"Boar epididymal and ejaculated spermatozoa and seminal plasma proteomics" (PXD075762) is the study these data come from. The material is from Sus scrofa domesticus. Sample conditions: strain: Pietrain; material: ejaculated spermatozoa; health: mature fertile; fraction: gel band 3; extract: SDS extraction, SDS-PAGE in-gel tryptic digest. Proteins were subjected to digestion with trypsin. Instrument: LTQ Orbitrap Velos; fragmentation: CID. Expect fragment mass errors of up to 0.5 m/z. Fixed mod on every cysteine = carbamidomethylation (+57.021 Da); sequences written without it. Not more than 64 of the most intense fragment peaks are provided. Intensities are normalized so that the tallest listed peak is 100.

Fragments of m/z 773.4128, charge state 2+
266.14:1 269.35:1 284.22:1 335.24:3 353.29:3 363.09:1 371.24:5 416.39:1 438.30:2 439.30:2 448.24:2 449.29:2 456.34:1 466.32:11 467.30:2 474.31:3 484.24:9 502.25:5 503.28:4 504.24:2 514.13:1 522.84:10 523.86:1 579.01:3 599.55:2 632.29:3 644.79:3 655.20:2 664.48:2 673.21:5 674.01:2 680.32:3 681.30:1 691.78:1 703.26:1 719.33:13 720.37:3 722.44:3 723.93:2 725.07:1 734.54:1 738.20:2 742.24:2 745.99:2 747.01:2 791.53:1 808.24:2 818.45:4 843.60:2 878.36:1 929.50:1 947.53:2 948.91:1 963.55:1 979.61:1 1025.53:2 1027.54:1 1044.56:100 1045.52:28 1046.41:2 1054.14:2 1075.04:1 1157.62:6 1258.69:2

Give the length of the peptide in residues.
Residues: 14.

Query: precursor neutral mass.
The neutral mass is 1544.811 Da, from (m/z − 1.00728) × 2.

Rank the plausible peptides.
* SISTLPEVSESQLR	very high

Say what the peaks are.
[(503.28, "y4"), (632.29, "y5"), (719.33, "y6"), (818.45, "y7"), (947.53, "y8"), (1044.56, "y9"), (522.84, "y9²⁺"), (1157.62, "y10"), (502.25, "b5"), (664.48, "y12-H2O²⁺"), (371.24, "b4-H2O"), (484.24, "b5-H2O"), (504.24, "y4 isotope"), (720.37, "y6 isotope"), (1045.52, "y9 isotope")]

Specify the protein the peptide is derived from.
Solute carrier family 26 member 8 (SLC26A8, F1RYX6), residues 937 to 950; number of other genes with the same peptide: 16.